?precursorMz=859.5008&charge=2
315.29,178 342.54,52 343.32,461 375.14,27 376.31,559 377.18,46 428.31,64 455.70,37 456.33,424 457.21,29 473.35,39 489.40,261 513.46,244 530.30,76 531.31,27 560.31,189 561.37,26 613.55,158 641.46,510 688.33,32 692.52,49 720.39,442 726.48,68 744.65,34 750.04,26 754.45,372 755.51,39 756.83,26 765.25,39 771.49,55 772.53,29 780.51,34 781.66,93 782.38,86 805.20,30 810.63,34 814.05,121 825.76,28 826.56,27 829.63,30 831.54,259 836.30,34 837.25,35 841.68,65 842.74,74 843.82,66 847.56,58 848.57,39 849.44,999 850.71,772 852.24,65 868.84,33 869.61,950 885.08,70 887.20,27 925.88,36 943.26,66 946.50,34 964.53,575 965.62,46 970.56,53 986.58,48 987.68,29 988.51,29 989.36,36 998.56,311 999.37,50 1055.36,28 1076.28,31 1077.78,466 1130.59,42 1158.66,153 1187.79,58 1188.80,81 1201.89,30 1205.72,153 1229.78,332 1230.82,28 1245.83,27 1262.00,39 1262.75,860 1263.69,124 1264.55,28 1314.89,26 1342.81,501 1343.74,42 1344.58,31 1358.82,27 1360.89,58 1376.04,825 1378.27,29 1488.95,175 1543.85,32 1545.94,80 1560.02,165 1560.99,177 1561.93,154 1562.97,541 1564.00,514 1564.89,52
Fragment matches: {"a1": 315.29, "b1": 343.32, "y1": 376.31, "y1 13C": 377.18, "a2": 428.31, "b2": 456.33, "b2 13C": 457.21, "y2": 489.40, "b3": 513.46, "y3": 560.31, "y3 13C": 561.37, "a4": 613.55, "b4": 641.46, "y4": 720.39, "b5": 754.45, "b5 13C": 755.51, "y5-H2O": 831.54, "y5": 849.44, "p-H2O^2": 850.71, "b6": 869.61, "y6-H2O": 946.50, "y6": 964.53, "y6 13C": 965.62, "b7": 998.56, "b7 13C": 999.37, "y7": 1077.78, "b8": 1158.66, "y8": 1205.72, "b9": 1229.78, "b9 13C": 1230.82, "y9": 1262.75, "y9 13C": 1263.69, "b10": 1342.81, "b10 13C": 1343.74, "y10-NH3": 1358.82}
Candidates, best first: {"(+229.16)-LLGQLDEC(+57.02)ALK(+229.16)": 0.99}
Calculated mass: 1716.9850 Da; Precursor mass error: +1.2 ppm; Explained intensity: 67%; Bonds covered: 10 of 10; From protein: tRNA-splicing endonuclease positive effector (PAPYR_10549, A0ABQ8U5S2); Organism: Paratrimastix pyriformis; Measured neutral mass: 1716.987 Da; Residues the ladder does not order: none

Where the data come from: Organism: Paratrimastix pyriformis. Sample details: material: cells; tmt channels: differential centrifugation subcellular fractions (LOPIT). Proteolysis: trypsin. MS instrument: Orbitrap Fusion | fragmentation: CID. Fragment masses are of low resolution, good to about 0.5 m/z.